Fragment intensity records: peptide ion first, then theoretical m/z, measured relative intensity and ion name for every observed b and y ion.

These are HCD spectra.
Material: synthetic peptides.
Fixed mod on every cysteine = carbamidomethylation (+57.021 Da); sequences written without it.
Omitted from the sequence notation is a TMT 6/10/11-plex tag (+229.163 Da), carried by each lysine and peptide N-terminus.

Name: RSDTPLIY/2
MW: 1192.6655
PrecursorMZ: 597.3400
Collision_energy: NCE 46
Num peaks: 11
182.081 24 y1+
295.165 88 y2+
345.193 32 b4++
386.271 24 b1+
393.719 53 b5++
450.261 18 b6++
473.303 12 b2+
588.330 100 b3+
689.378 18 b4+
786.431 12 b5+
899.515 12 b6+

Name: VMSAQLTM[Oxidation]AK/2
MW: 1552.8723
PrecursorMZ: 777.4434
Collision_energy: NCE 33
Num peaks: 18
329.239 100 b1+
376.276 49 y1+
447.313 35 y2+
460.279 45 b2+
547.311 35 b3+
594.348 9 y3+
618.348 27 b4+
695.396 15 y4+
746.407 69 b5+
808.480 9 y5+
859.491 35 b6+
936.539 6 y6+
960.539 21 b7+
1007.576 5 y7+
1094.608 6 y8+
1107.574 4 b8+
1178.611 3 b9+
1225.648 9 y9+

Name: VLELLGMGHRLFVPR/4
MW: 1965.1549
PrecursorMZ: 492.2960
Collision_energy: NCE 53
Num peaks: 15
175.119 26 y1+
272.172 22 y2+
329.239 100 b1+
371.240 7 y3+
394.250 1 y6++
442.323 73 b2+
462.780 2 y7++
491.291 4 y8++
518.309 12 y4+
556.811 1 y9++
571.365 96 b3+
585.322 6 y10++
631.393 17 y5+
641.864 2 y11++
684.449 10 b4+

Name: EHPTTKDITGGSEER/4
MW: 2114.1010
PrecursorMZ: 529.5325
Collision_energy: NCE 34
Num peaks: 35
175.119 14 y1+
248.639 9 b2++
260.622 1 y4++
297.166 2 b3++
304.162 17 y2+
317.643 1 y6++
347.690 11 b4++
359.213 27 b1+
368.167 4 y7++
384.897 8 b6+++
423.240 81 b7+++
433.204 2 y3+
460.934 18 b8+++
494.617 7 b9+++
496.272 100 b2+
508.269 3 y12+++
513.624 3 b10+++
520.236 4 y4+
532.631 3 b11+++
540.619 36 y13+++
561.642 2 b12+++
576.843 2 b6++
577.258 10 y5+
604.656 4 b13+++
634.279 37 y6+
660.852 12 y10++
690.898 5 b8++
694.372 2 b4+
711.375 38 y11++
735.327 55 y7+
761.899 19 y12++
798.443 1 b11++
810.426 9 y13++
848.411 10 y8+
963.438 5 y9+

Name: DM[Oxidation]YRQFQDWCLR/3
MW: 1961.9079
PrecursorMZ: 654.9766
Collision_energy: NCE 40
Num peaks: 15
175.119 47 y1+
288.203 7 y2+
345.197 27 b1+
406.202 3 b4++
448.234 10 y3+
492.233 6 b2+
607.795 2 b7++
634.313 100 y4+
665.308 11 b8++
736.349 9 y10++
749.340 20 y5+
838.363 5 b10++
877.398 15 y6+
1024.467 18 y7+
1152.526 19 y8+

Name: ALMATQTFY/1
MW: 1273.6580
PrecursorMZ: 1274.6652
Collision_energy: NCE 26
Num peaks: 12
301.207 12 b1+
414.291 25 b2+
430.197 1 y3+
545.332 48 b3+
558.256 1 y4+
616.369 62 b4+
717.417 58 b5+
845.475 81 b6+
861.381 2 y7+
946.523 100 b7+
974.465 4 y8+
1093.591 70 b8+

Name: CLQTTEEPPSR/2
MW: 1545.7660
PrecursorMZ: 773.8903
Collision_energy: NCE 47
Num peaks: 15
175.119 33 y1+
262.151 4 y2+
359.204 12 y3+
390.201 64 b1+
456.257 100 y4+
503.285 23 b2+
585.299 5 y5+
631.344 22 b3+
732.391 11 b4+
833.439 6 b5+
916.437 2 y8+
962.481 5 b6+
1044.496 1 y9+
1091.524 1 b7+
1157.580 1 y10+

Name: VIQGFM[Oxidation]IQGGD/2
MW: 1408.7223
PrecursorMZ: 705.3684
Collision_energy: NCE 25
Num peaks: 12
134.045 33 y1+
191.066 20 y2+
248.088 23 y3+
329.239 17 b1+
376.146 97 y4+
442.323 41 b2+
489.230 27 y5+
570.381 43 b3+
627.403 30 b4+
774.471 93 b5+
921.507 100 b6+
1034.591 46 b7+

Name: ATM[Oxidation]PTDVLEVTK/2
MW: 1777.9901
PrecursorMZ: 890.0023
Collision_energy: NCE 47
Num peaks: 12
301.207 97 b1+
376.276 53 y1+
402.255 100 b2+
477.323 46 y2+
549.290 8 b3+
576.392 23 y3+
705.434 12 y4+
818.518 7 y5+
862.418 3 b6+
917.587 4 y6+
1032.614 3 y7+
1230.714 2 y9+

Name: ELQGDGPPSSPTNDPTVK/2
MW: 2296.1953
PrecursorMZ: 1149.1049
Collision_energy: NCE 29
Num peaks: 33
359.213 7 b1+
376.276 21 y1+
472.297 7 b2+
475.344 6 y2+
576.392 1 y3+
600.355 12 b3+
657.377 5 b4+
673.445 100 y4+
734.896 6 y12++
772.404 75 b5+
788.472 5 y5+
829.425 17 b6+
902.514 2 y6+
926.478 5 b7+
970.002 2 y17++
1003.562 1 y7+
1023.531 1 b8+
1100.615 19 y8+
1110.563 8 b9+
1187.647 6 y9+
1197.595 16 b10+
1274.679 2 y10+
1371.732 4 y11+
1395.695 2 b12+
1468.785 7 y12+
1509.738 4 b13+
1525.806 36 y13+
1624.765 40 b14+
1640.833 2 y14+
1697.854 4 y15+
1825.913 1 y16+
1921.934 4 b17+
1938.997 1 y17+

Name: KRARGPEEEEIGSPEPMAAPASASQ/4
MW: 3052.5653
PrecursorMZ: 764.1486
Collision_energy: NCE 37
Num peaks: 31
147.076 30 y1+
234.108 35 y2+
305.146 3 y3+
392.178 3 y4+
485.837 2 b4++
547.642 7 b10+++
560.267 20 y6+
585.337 2 b11+++
604.344 6 b12+++
631.305 3 y7+
633.355 22 b13+++
665.706 8 b14+++
691.917 3 b8++
708.720 100 b15+++
741.071 58 b16+++
756.438 4 b9++
784.751 40 b17+++
808.430 32 b18+++
820.960 8 b10++
832.109 16 b19+++
864.460 1 b20+++
877.502 3 b11++
888.139 1 b21+++
906.012 7 b12++
930.435 1 y10+
949.528 13 b13++
998.055 3 b14++
1062.576 52 b15++
1176.623 6 b17++
1212.141 7 b18++
1247.660 12 b19++